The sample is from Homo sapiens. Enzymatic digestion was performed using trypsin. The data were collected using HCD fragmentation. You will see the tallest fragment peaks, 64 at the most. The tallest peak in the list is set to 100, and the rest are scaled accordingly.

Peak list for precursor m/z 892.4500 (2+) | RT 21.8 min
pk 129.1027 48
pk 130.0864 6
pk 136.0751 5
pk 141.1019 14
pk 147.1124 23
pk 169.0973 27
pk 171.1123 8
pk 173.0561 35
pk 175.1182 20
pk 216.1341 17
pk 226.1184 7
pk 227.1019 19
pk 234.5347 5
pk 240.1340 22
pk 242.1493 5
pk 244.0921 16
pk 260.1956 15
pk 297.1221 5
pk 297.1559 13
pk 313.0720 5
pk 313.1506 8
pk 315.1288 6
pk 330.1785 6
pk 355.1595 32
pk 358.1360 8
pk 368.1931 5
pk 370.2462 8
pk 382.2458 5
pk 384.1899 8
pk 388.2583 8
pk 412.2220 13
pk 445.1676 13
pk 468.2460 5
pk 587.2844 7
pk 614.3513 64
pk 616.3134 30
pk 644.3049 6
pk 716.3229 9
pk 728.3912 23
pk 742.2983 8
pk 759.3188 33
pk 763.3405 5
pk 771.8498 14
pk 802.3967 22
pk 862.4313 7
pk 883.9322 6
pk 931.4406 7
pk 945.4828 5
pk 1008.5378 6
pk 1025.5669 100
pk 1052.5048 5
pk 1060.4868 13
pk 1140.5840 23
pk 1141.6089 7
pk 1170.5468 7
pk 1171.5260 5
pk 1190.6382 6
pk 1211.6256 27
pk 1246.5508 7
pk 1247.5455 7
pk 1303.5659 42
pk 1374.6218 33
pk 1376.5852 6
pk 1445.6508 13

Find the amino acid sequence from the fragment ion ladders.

Converting the precursor at m/z 892.4500 (2+) to neutral mass gives 1782.885 Da.

The y series goes from the C-terminus, and its starting value is water plus a proton (19.018):
y1 147.1124: +128.0946 = K
y2 260.1956: +113.0832 = L/I
y3 388.2583: +128.0627 = Q
y5 614.3513: +226.0930 = a gap that may be E + P (this step gives no order)
y6 728.3912: +114.0399 = N
y(n) 1025.5669: +297.1757 = a gap of unknown composition
y(n) 1140.5840: +115.0171 = D
y(n) 1211.6256: +71.0416 = A
Remaining mass between the last y ion and MH+: 572.27 = a gap of unknown composition

b series (read from the N-terminus; start 1.007, a proton):
b(n) 173.0561: +172.0488 = a gap that may be D + G (this step gives no order)
b(n) 244.0921: +71.0360 = A
b(n) 358.1360: +114.0439 = N
b(n) 445.1676: +87.0316 = S
b(n) 644.3049: +199.1373 = a gap that may be A + K (this step gives no order)
b(n) 759.3188: +115.0139 = D
b(n) 1170.5468: +411.2280 = a gap of unknown composition

The complement of y 1211.6256 lies 128.11 from b 445.1676: K

Combined: [gap 172.0488]ANSKAD[gap 297.1757]N[gap 226.0930]QLK. These steps give only the mass of each gap. Any L could be I.

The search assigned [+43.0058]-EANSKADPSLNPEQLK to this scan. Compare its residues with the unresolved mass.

172.0488: [+43.0058]-E, 172.048 by calculation
297.1757: PSL, 297.169 by calculation
226.0930: PE, 226.095 by calculation
The peptide's calculated mass is 1782.875 Da.

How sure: 0.90
Explained peaks:
* 129.1027 = y1-H2O
* 130.0864 = y1-NH3
* 147.1124 = y1
* 173.0561 = b1
* 216.1341 = SK internal
* 227.1019 = PE internal
* 242.1493 = QL internal
* 244.0921 = b2
* 260.1956 = y2
* 330.1785 = NSK internal
* 355.1595 = PEQ internal
* 358.1360 = b3
* 370.2462 = y3-H2O
* 388.2583 = y3
* 412.2220 = KADP internal
* 445.1676 = b4
* 468.2460 = PEQL internal
* 614.3513 = y5
* 644.3049 = b6
* 728.3912 = y6
* 742.2983 = b7-NH3
* 759.3188 = b7
* 883.9322 = prec-NH3²⁺
* 1008.5378 = y9-NH3
* 1025.5669 = y9
* 1140.5840 = y10
* 1170.5468 = b11
* 1211.6256 = y11